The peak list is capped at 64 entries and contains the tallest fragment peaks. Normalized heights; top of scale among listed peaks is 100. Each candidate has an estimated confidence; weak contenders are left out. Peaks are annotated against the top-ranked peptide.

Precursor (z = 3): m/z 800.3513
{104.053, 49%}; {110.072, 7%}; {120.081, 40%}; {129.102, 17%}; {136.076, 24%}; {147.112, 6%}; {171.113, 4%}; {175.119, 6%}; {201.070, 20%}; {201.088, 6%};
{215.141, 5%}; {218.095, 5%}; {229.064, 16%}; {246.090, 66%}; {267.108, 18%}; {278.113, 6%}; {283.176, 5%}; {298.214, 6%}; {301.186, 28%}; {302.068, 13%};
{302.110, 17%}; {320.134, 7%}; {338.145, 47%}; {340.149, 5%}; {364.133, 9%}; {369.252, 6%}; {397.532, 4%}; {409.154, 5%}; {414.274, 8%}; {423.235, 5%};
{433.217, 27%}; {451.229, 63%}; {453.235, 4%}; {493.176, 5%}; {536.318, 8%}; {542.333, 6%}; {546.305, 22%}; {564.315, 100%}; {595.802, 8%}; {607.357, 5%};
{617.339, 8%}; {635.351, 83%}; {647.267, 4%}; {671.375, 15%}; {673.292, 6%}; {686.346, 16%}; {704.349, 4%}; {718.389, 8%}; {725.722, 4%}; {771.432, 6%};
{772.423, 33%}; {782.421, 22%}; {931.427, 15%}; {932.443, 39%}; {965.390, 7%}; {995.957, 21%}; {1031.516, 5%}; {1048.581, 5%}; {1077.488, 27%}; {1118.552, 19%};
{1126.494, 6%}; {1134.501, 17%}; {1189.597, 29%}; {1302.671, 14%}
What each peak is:
y1	147.112
y3	301.186
y4	414.274
y5	542.333
y6	671.375
y7	772.423
y8	932.443
y9	1031.516
y10	1118.552
y11	1189.597
y12	1302.671
y16 2+	931.427
y17 2+	995.957
y18 2+	1077.488
y19 2+	1134.501
b2	246.090
b3	409.154
y1-H2O	129.102
y3-H2O	283.176
b2-NH3	229.064
a2	218.095
int IG	171.113
int NY	278.113
immonium M	104.053
immonium H	110.072
immonium F	120.081
immonium Y	136.076
Shortlist:
- MNYEDFC[Carbamidomethyl]HIASVC[Carbamidomethyl]TEQIGPK [99%]
Mods: carbamidomethylation on C7 and carbamidomethylation on C13; Elemental formula: C102H155N27O34S3; Calculated mass: 2398.0392 Da; Intensity explained: 47%; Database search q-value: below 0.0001; Measured neutral mass: 2398.032 Da

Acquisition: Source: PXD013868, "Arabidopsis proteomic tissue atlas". Sample from Arabidopsis thaliana. Sample details: strain: Columbia-0; genotype: wild type. The proteins underwent trypsin digestion. Data were collected with HCD fragmentation on Q Exactive HF.